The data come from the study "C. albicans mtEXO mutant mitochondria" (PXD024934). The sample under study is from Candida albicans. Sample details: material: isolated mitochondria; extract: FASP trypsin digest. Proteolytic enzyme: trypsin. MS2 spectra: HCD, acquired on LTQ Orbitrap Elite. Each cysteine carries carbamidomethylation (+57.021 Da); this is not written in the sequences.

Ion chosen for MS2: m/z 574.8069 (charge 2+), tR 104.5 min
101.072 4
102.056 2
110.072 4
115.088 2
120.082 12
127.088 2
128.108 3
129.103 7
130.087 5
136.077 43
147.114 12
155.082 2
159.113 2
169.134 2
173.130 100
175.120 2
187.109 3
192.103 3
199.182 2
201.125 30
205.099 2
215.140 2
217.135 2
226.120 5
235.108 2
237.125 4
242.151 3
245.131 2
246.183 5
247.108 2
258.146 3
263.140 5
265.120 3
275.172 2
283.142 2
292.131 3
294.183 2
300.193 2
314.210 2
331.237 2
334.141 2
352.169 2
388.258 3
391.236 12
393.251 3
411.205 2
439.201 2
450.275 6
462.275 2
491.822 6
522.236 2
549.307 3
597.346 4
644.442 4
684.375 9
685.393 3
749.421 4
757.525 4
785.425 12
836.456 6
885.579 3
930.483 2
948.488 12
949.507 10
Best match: SLYTSFGFVK
Chance of being right: 99%
Mods: none
Theoretical neutral mass: 1147.5914 Da
Mass error: +6.9 ppm
Backbone bonds with an ion: 8 of 9
Source protein: CAAX prenyl protease (STE24, A0A1D8PL01)
Position in protein: 336-345
Organism: Candida albicans
Order taken from the database: S1-L2
Interpreted peaks:
101.072 4 ?
102.056 2 ?
110.072 4 ?
115.088 2 ?
120.082 12 immonium F
127.088 2 ?
128.108 3 ?
129.103 7 y1-H2O
130.087 5 y1-NH3
136.077 43 immonium Y
147.114 12 y1
155.082 2 ?
159.113 2 ?
169.134 2 ?
173.130 100 a2
175.120 2 ?
187.109 3 ?
192.103 3 ?
199.182 2 ?
201.125 30 b2
205.099 2 internal FG
215.140 2 ?
217.135 2 ?
226.120 5 ?
235.108 2 internal SF
237.125 4 internal YT-CO
242.151 3 ?
245.131 2 ?
246.183 5 y2
247.108 2 internal YT-H2O
258.146 3 ?
263.140 5 ?
265.120 3 internal YT
275.172 2 ?
283.142 2 ?
292.131 3 internal SFG
294.183 2 ?
300.193 2 ?
314.210 2 ?
331.237 2 ?
334.141 2 ?
352.169 2 internal FGF
388.258 3 ?
391.236 12 ?
393.251 3 y3
411.205 2 ?
439.201 2 internal SFGF
450.275 6 y4
462.275 2 ?
491.822 6 ?
522.236 2 ?
549.307 3 ?
597.346 4 y5
644.442 4 ?
684.375 9 y6
685.393 3 ?
749.421 4 ?
757.525 4 ?
785.425 12 y7
836.456 6 ?
885.579 3 ?
930.483 2 y8-H2O
948.488 12 y8
949.507 10 ?
Another precursor seems to contribute: SILSTVSAPFK (2+, m/z 575.33): y2 294.183, b3 314.210, y3 391.236, y4 462.275, y5 549.307, y7 749.421, y8 836.456